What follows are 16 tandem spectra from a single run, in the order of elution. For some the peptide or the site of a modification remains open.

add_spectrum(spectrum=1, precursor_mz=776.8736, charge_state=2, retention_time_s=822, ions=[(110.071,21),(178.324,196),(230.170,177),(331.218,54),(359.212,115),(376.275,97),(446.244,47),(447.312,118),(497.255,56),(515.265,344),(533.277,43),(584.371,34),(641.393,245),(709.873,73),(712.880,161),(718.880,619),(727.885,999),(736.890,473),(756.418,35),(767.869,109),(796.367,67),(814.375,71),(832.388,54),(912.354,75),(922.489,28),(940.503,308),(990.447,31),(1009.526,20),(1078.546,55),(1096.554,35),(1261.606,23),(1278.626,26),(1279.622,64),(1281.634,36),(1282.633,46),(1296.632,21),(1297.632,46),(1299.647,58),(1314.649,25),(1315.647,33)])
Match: [TMT6plex]-ESSPS[Phospho]N[Deamidated]GHAK[TMT6plex] (0.85)
Mods: a TMT 6/10/11-plex tag on the N-terminus, phosphorylation on S5, deamidation on N6 and a TMT 6/10/11-plex tag on K10
Precursor mass error: -0.6 ppm
Source protein: Endonuclease/exonuclease/phosphatase family domain-containing protein 1 (Eepd1, Q3TGW2)
Peak identities:
mz,ion
110.071,H immonium
230.170,intact tag
331.218,a1
359.212,b1
376.275,y1
446.244,b2
447.312,y2
515.265,b3-H2O
533.277,b3
584.371,y3
641.393,y4
727.885,precursor-H3PO4^2
756.418,y5
767.869,precursor-H2O^2
814.375,b6-H3PO4
912.354,b6
922.489,y7-H3PO4
1009.526,y8-H3PO4
1096.554,y9-H3PO4

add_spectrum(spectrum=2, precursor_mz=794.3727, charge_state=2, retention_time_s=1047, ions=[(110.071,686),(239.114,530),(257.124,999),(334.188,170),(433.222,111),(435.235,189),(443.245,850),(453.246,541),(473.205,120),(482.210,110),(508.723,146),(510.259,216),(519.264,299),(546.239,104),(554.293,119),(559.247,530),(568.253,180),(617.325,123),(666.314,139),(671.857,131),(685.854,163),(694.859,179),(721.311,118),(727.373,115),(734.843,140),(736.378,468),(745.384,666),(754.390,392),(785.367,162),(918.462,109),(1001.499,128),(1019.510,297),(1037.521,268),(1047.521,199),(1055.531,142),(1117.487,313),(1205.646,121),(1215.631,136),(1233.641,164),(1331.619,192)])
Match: [TMT6plex]-GSS[Phospho]PTHSATPVHT (0.90); alternatively [TMT6plex]-GS[Phospho]SPTHSATPVHT (0.10)
The site of the modification is ambiguous.
Mods: a TMT 6/10/11-plex tag on the N-terminus and phosphorylation on S3
Precursor mass error: +1.0 ppm
Source protein: Phosphatidylinositol-3-phosphate phosphatase MTMR1 (Mtmr1, Q9Z2C4)
Peak identities (best match):
mz,ion
110.071,H immonium
239.114,y2-H2O
257.124,y2
334.188,PVH internal
433.222,b7-H3PO4^2
435.235,y4-H2O
443.245,b3-H3PO4
453.246,y4
473.205,b7-H2O^2
482.210,b7^2
508.723,b8-H2O^2
519.264,b9-H3PO4^2
554.293,y5
559.247,b9-H2O^2
568.253,b9^2
617.325,b11-H3PO4^2
666.314,b11^2
685.854,b12-H3PO4^2
721.311,b5-H2O
734.843,b12^2
745.384,precursor-H3PO4^2
785.367,precursor-H2O^2
1037.521,b9-H3PO4
1047.521,y10
1117.487,b9-H2O
1233.641,b11-H3PO4
1331.619,b11

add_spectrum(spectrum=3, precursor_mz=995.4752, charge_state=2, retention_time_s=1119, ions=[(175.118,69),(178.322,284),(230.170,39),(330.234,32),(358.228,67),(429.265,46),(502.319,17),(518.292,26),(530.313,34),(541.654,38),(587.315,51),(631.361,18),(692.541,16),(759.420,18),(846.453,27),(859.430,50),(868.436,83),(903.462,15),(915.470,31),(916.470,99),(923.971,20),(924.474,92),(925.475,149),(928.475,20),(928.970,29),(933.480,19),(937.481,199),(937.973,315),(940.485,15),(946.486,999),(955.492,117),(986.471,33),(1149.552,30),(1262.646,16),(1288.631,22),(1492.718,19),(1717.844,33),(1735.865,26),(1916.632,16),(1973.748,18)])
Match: [TMT6plex]-QATTQSSS[Phospho]Q[Deamidated]RSLTER (0.80); alternatively [TMT6plex]-QATTQSSSQRS[Phospho]LTER selected as M+1 (0.10)
Source protein: Myomesin 2 (Myom2, Q14BI5)
Peak identities (best match):
mz,ion
175.118,y1
230.170,intact tag
330.234,a1
358.228,b1
429.265,b2
502.319,a3
518.292,y4
530.313,b3
587.315,y5-H2O
631.361,b4
759.420,b5
846.453,b6
859.430,b14-H3PO4^2
915.470,b7-H2O
933.480,b7
946.486,precursor-H3PO4^2
986.471,precursor-H2O^2
1717.844,b14-H3PO4

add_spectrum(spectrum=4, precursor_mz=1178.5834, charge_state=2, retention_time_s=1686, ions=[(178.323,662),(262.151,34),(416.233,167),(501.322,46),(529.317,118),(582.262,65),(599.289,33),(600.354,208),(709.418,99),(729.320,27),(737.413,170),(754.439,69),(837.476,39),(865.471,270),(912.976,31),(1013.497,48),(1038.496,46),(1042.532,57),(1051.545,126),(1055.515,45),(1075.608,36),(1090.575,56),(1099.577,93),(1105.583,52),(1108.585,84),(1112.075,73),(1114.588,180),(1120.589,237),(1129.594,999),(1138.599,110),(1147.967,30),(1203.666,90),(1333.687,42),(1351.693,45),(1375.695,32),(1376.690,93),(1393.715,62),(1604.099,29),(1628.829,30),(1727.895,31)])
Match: [TMT6plex]-GEIAHQPLQPTGPSS[Phospho]RESR (0.40); alternatively [TMT6plex]-GEIAHQPLQPTGPS[Phospho]SRESR (0.35); alternatively [TMT6plex]-GEIAHQPLQPT[Phospho]GPSSRESR (0.15)
The site of the modification is ambiguous.
Source protein: Histidine-rich calcium-binding protein (Hrc, Q9WVE4)
Peak identities (best match):
mz,ion
262.151,y2
416.233,b2
501.322,a3
529.317,b3
600.354,b4
709.418,a5
737.413,b5
837.476,a6
865.471,b6
1042.532,b18-H3PO4^2
1055.515,y10-H3PO4
1075.608,b8
1129.594,precursor-H3PO4^2
1203.666,b9
1393.715,y13-H3PO4

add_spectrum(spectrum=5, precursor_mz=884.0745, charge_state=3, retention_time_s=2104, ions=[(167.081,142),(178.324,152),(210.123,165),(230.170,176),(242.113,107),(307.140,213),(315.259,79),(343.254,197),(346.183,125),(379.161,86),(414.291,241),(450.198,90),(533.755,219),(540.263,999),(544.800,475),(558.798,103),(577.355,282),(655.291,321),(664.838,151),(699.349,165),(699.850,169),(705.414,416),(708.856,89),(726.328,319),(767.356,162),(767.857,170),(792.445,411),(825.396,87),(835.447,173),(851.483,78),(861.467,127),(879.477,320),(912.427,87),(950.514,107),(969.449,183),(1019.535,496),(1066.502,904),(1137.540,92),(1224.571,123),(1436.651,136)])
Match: [TMT6plex]-IAYQSSASPPDS[Phospho]APGSVAN[Deamidated]GHGGGR (0.90)
Mods: a TMT 6/10/11-plex tag on the N-terminus, phosphorylation on S12 and deamidation on N19
Precursor mass error: -0.2 ppm
Source protein: Ubiquitin-associated protein 2 (Ubap2, Q91VX2)
Peak identities:
mz,ion
230.170,intact tag
242.113,PGS internal
315.259,a1
343.254,b1
346.183,y4
379.161,YQS internal
414.291,b2
450.198,AYQS internal
533.755,y12^2
540.263,y6
577.355,b3
655.291,y7
705.414,b4
726.328,y8
792.445,b5
825.396,y9
851.483,a6
861.467,b6-H2O
879.477,b6
912.427,y10
950.514,b7
969.449,y11
1019.535,b8-H2O
1066.502,y12
1137.540,y13

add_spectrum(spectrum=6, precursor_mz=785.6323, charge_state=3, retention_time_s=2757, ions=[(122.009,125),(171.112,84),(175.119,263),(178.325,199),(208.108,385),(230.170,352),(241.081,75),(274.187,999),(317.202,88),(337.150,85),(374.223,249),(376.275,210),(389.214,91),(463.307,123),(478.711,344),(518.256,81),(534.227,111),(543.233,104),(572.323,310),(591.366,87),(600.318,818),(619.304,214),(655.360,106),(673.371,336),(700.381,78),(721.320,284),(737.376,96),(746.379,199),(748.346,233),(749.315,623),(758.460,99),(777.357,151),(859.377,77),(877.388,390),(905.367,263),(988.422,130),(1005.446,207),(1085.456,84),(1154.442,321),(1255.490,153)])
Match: [TMT6plex]-SGPQ[Deamidated]C[Methylthio]S[Phospho]SPTC[Methylthio]QEETEDVR (0.90)
Mods: a TMT 6/10/11-plex tag on the N-terminus, deamidation on Q4, methylthio (MMTS) blocking on C5, phosphorylation on S6 and methylthio (MMTS) blocking on C10
Precursor mass error: -1.0 ppm
Source protein: Palmdelphin (Palmd, Q9JHU2)
Peak identities:
mz,ion
175.119,y1
230.170,intact tag
274.187,y2
317.202,b1
374.223,b2
389.214,y3
518.256,y4
572.323,a4
600.318,b4
619.304,y5
721.320,a5
748.346,y6
749.315,b5
859.377,y7-H2O
877.388,y7
905.367,b7-H3PO4
988.422,y8-NH3
1005.446,y8
1154.442,y9
1255.490,y10

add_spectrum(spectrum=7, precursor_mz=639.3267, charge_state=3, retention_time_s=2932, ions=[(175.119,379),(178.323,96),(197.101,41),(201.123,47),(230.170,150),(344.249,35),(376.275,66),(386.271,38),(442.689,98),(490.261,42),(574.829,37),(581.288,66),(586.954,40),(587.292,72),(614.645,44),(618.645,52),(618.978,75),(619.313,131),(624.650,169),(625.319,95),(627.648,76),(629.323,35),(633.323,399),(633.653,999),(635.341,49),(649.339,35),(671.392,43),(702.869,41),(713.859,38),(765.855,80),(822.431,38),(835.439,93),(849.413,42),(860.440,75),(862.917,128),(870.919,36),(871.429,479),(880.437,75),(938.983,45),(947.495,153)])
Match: no confident match

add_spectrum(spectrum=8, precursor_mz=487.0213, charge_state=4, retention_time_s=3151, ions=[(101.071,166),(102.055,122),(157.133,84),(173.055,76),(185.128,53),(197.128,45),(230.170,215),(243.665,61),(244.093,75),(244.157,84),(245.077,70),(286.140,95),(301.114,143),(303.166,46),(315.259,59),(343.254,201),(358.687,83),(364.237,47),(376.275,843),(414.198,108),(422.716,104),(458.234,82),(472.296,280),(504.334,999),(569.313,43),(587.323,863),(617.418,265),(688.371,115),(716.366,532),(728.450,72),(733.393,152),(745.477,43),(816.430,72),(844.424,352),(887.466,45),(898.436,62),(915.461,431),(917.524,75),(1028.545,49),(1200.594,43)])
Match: [TMT6plex]-IEDEQALGS[Formyl]QLQK[TMT6plex] (0.90)
Mods: a TMT 6/10/11-plex tag on the N-terminus, formylation on S9 and a TMT 6/10/11-plex tag on K13
Precursor mass error: -0.4 ppm
Source protein: Myosin-7 (Myh7, Q91Z83)
Peak identities:
mz,ion
101.071,Q immonium
102.055,E immonium
157.133,AL-CO internal
173.055,GS[Formyl] internal
185.128,AL internal
230.170,intact tag
244.093,S[Formyl]Q internal
244.157,y2-NH3^2
245.077,ED internal
286.140,LGS[Formyl] internal
301.114,GS[Formyl]Q internal
315.259,a1
343.254,b1
376.275,y1
414.198,LGS[Formyl]Q internal
472.296,b2
504.334,y2
569.313,b3-H2O
587.323,b3
617.418,y3
688.371,a4
716.366,b4
728.450,y4-NH3
745.477,y4
816.430,a5
844.424,b5
887.466,a6
898.436,b6-NH3
915.461,b6
917.524,y6
1028.545,b7
1200.594,b9

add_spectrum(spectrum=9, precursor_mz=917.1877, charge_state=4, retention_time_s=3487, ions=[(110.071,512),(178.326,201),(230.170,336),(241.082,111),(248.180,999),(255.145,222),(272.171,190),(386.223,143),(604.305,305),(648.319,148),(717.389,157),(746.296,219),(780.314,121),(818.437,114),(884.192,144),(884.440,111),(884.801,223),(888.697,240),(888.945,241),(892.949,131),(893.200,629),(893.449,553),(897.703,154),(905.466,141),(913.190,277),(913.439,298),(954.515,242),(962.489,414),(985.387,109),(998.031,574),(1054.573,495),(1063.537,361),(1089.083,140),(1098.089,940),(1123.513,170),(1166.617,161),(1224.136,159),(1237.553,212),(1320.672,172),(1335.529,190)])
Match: [TMT6plex]-ARSSFDS[Phospho]STAENHSLSGSLTGSLTGSTLSSASPR selected as M+1 (0.10); alternatively [TMT6plex]-ARSS[Phospho]FDSSTAENHSLSGSLTGSLTGSTLSSASPR selected as M+1 (0.10); alternatively [TMT6plex]-ARSSFDSSTAENHS[Phospho]LSGSLTGSLTGSTLSSASPR selected as M+1 (0.05); alternatively [TMT6plex]-ARS[Phospho]SFDSSTAENHSLSGSLTGSLTGSTLSSASPR selected as M+1 (0.05)
The site of the modification is ambiguous.
Peak identities (best match):
mz,ion
110.071,H immonium
230.170,intact tag
255.145,y2-NH3
272.171,y2
604.305,y6
717.389,y7
818.437,y8
905.466,y9
962.489,y10
1063.537,y11
1320.672,y14

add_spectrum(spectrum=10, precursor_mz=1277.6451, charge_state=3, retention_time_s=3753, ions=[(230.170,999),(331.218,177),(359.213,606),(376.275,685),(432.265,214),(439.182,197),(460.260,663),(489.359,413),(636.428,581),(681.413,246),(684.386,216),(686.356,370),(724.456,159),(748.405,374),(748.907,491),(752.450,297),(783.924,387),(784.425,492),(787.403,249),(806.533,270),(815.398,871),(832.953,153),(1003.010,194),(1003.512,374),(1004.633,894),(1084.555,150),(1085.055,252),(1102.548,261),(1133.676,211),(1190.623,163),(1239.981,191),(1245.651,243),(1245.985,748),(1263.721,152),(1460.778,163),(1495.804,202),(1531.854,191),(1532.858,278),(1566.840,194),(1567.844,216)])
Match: [TMT6plex]-Q[Deamidated]T[Phospho]PEEPPK[TMT6plex]EAPPEDQSPTAEEPTGIFLK[TMT6plex] (0.60); alternatively [TMT6plex]-QTPEEPPK[TMT6plex]EAPPEDQS[Phospho]PTAEEPTGIFLK[TMT6plex] selected as M+1 (0.15); alternatively [TMT6plex]-QT[Phospho]PEEPPK[TMT6plex]EAPPEDQSPTAEEPTGIFLK[TMT6plex] selected as M+1 (0.10)
Source protein: Myosin-binding protein C, fast-type (Mybpc2, Q5XKE0)
Peak identities (best match):
mz,ion
230.170,intact tag
331.218,a1
359.213,b1
376.275,y1
439.182,PPED internal
489.359,y2
636.428,y3
681.413,EPPK[TMT6plex] internal
752.450,PPK[TMT6plex]EA internal
806.533,y5
815.398,b10-NH3^2
1004.633,y7
1084.555,y18-NH3^2
1085.055,y18-NH3^2 iso1
1133.676,y8
1531.854,y12
1532.858,y12 iso1

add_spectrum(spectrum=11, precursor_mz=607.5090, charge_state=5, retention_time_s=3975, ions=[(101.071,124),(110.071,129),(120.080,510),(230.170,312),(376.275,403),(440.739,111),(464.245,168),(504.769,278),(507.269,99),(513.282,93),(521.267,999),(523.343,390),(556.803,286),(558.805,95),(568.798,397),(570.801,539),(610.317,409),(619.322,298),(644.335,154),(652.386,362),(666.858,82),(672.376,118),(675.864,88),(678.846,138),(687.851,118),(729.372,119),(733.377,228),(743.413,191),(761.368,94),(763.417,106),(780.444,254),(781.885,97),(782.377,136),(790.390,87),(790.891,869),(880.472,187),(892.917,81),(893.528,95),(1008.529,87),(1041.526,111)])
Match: [TMT6plex]-RAGAEGSS[Dehydrated]NVFSM[Oxidation]FDQTQIQEFK[TMT6plex] (0.40); alternatively [TMT6plex]-RAGAEGS[Dehydrated]SNVFSM[Oxidation]FDQTQIQEFK[TMT6plex] (0.40); alternatively [TMT6plex]-RAGAE[Dehydrated]GSSNVFSM[Oxidation]FDQTQIQEFK[TMT6plex] (0.05)
The site of the modification is ambiguous.
Source protein: Myosin regulatory light chain 11 (Myl11, P97457)
Peak identities (best match):
mz,ion
101.071,Q immonium
120.080,F immonium
230.170,intact tag
376.275,y1
464.245,b8^2
521.267,b9^2
523.343,y2
570.801,b10^2
644.335,b11^2
652.386,y3
678.846,b12-H2O^2
687.851,b12^2
761.368,b13^2
763.417,y4-NH3
780.444,y4
893.528,y5
1041.526,b9

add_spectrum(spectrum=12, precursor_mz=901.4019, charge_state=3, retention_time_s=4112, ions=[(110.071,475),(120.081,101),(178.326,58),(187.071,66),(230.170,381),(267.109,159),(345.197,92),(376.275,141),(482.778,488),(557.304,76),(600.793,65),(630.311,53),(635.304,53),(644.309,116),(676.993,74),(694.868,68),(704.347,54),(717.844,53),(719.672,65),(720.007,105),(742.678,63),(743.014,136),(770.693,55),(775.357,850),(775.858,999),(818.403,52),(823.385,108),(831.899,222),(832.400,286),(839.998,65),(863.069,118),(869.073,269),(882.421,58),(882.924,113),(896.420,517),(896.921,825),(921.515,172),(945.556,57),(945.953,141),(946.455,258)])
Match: [TMT6plex]-DK[TMT6plex]FDSC[Methylthio]SFDLEVHES[Phospho]TGTT (0.45); alternatively [TMT6plex]-DK[TMT6plex]FDSC[Methylthio]SFDLEVHEST[Phospho]GTT (0.30); alternatively [TMT6plex]-DK[TMT6plex]FDSC[Methylthio]SFDLEVHESTGT[Phospho]T (0.25)
The site of the modification is ambiguous.
Source protein: Myosin-binding protein C, slow-type (Mybpc1, A0A571BEN1)
Peak identities (best match):
mz,ion
110.071,H immonium
120.081,F immonium
230.170,intact tag
267.109,HE internal
345.197,b1
482.778,b4^2
600.793,b6^2
635.304,b7-H2O^2
644.309,b7^2
717.844,b8^2
775.357,b9^2
775.858,b9^2 iso1
823.385,b10-NH3^2
831.899,b10^2
832.400,b10^2 iso1
896.420,b11^2
896.921,b11^2 iso1
945.953,b12^2
946.455,b12^2 iso1

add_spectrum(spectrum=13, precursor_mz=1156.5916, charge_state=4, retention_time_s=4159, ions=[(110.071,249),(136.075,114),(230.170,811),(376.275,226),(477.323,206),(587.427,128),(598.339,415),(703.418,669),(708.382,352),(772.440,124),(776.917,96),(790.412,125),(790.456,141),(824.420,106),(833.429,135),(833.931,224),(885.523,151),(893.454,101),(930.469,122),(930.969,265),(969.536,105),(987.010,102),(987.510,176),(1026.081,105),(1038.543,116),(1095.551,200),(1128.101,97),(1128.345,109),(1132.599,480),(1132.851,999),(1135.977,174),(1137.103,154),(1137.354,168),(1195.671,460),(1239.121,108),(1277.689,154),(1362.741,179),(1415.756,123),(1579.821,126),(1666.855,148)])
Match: [TMT6plex]-K[TMT6plex]TASAYDYGYSHGLTDSS[Phospho]LLLEDYSSK[TMT6plex]LSPQ[Deamidated]TK[TMT6plex] (0.90)
Mods: a TMT 6/10/11-plex tag on the N-terminus, a TMT 6/10/11-plex tag on K1, phosphorylation on S18, a TMT 6/10/11-plex tag on K27, deamidation on Q31 and a TMT 6/10/11-plex tag on K33
Precursor mass error: -2.6 ppm
Source protein: Myomesin-1 (Myom1, Q62234)
Peak identities:
mz,ion
110.071,H immonium
136.075,Y immonium
230.170,intact tag
376.275,y1
477.323,y2
587.427,b1
598.339,b7^2
703.418,y4
708.382,b9^2
772.440,y5-H2O
790.456,y5
824.420,b11-H2O^2
833.429,b11^2
833.931,b11^2 iso1
885.523,y6-H2O
930.469,b13^2
930.969,b13^2 iso1
987.010,b14^2
987.510,b14^2 iso1
1195.671,b7
1415.756,b9

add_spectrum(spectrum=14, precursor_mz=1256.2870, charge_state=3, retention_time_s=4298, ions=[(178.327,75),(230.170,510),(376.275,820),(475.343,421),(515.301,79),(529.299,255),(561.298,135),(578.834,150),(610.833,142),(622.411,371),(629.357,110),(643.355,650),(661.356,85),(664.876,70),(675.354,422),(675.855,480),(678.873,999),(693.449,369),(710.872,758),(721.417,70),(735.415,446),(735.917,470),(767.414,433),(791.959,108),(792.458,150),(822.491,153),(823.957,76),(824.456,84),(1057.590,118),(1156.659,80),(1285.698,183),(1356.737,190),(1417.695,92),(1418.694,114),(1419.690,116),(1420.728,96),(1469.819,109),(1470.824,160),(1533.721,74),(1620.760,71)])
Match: [TMT6plex]-M[Oxidation]K[TMT6plex]EEEVEALLAGQEDSN[Deamidated]GC[Methylthio]INYEAFVK[TMT6plex] (0.90)
Mods: a TMT 6/10/11-plex tag on the N-terminus, oxidation on M1, a TMT 6/10/11-plex tag on K2, deamidation on N17, methylthio (MMTS) blocking on C19 and a TMT 6/10/11-plex tag on K27
Precursor mass error: -0.1 ppm
Source protein: Myosin light chain 1/3, skeletal muscle isoform (Myl1, P05977)
Peak identities:
mz,ion
230.170,intact tag
376.275,y1
475.343,y2
561.298,b5^2
610.833,b6^2
622.411,y3
675.354,b7^2
675.855,b7^2 iso1
693.449,y4
710.872,b8^2
767.414,b9^2
822.491,y5
823.957,b10^2
824.456,b10^2 iso1
1057.590,b5-CH4SO
1156.659,b6-CH4SO
1285.698,b7-CH4SO
1356.737,b8-CH4SO
1418.694,y10
1419.690,y10 iso1
1420.728,b8
1469.819,b9-CH4SO
1470.824,b9-CH4SO iso1
1533.721,y11
1620.760,y12

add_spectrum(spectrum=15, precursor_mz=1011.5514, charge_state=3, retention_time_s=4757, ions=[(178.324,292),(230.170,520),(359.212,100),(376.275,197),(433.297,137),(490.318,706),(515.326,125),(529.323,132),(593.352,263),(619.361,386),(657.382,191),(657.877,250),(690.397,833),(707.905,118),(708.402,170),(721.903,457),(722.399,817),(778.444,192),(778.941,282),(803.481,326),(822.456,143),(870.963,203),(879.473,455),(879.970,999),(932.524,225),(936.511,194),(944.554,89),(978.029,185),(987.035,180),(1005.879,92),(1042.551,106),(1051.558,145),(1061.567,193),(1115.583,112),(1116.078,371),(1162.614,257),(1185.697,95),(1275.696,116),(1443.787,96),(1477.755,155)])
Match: [TMT6plex]-ENK[TMT6plex]NLQQEISDLTEQ[Deamidated]IAEGGK[TMT6plex] (0.99)
Mods: a TMT 6/10/11-plex tag on the N-terminus, a TMT 6/10/11-plex tag on K3, deamidation on Q15 and a TMT 6/10/11-plex tag on K21
Precursor mass error: +1.4 ppm
Peak identities:
mz,ion
230.170,intact tag
359.212,b1
376.275,y1
433.297,y2
490.318,y3
529.323,b5^2
593.352,b6^2
619.361,y4
657.382,b7^2
657.877,b7^2 iso1
690.397,y5
721.903,b8^2
778.444,b9^2
778.941,b9^2 iso1
803.481,y6
870.963,b11-NH3^2
879.473,b11^2
932.524,y7
944.554,b4
978.029,b13-NH3^2
1005.879,precursor-NH3^3
1042.551,b14-NH3^2
1061.567,y8
1115.583,b15^2
1162.614,y9
1185.697,b6
1275.696,y10
1477.755,y12

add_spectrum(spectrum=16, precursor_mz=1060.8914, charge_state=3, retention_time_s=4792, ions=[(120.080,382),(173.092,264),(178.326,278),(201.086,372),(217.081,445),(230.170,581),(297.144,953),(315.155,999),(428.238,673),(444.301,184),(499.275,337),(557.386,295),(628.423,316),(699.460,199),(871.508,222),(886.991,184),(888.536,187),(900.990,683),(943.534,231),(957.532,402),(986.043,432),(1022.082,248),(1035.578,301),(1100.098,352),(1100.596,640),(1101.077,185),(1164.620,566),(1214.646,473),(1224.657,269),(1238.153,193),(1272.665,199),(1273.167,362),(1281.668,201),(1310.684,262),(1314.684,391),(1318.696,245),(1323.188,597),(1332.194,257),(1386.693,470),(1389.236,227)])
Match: [TMT6plex]-TLLAAGDK[Succinyl]DGDGK[TMT6plex]IGVEEFSTLVAES (0.90)
Mods: a TMT 6/10/11-plex tag on the N-terminus, succinylation on K8 and a TMT 6/10/11-plex tag on K13
Precursor mass error: +1.0 ppm
Source protein: Parvalbumin alpha (Pvalb, P32848)
Peak identities:
mz,ion
120.080,F immonium
173.092,AE-CO internal
201.086,AE internal
217.081,y2-H2O
230.170,intact tag
444.301,b2
557.386,b3
628.423,b4
699.460,b5
871.508,b7
900.990,b13^2
957.532,b14^2
986.043,b15^2
1035.578,b16^2
1100.098,b17^2
1100.596,b17^2 iso1
1164.620,b18^2
1214.646,b9
1238.153,b19^2
1272.665,b20-H2O^2
1273.167,b20-NH3^2
1281.668,b20^2
1323.188,b21-H2O^2
1332.194,b21^2
1386.693,b11

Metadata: The sample is from Mus musculus. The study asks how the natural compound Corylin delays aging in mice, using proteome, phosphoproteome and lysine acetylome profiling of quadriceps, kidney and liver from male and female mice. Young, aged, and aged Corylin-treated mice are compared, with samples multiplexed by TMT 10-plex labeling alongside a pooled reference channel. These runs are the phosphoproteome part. Sample details: strain: C57BL/6J; material: quadriceps muscle; extract: TiO2 phosphopeptide enrichment (acetyl-lysine flow-through); sex: female; mixed groups: young, aged, aged + Corylin, pooled reference. The proteins underwent trypsin digestion. Instrument of acquisition: Orbitrap Fusion Lumos.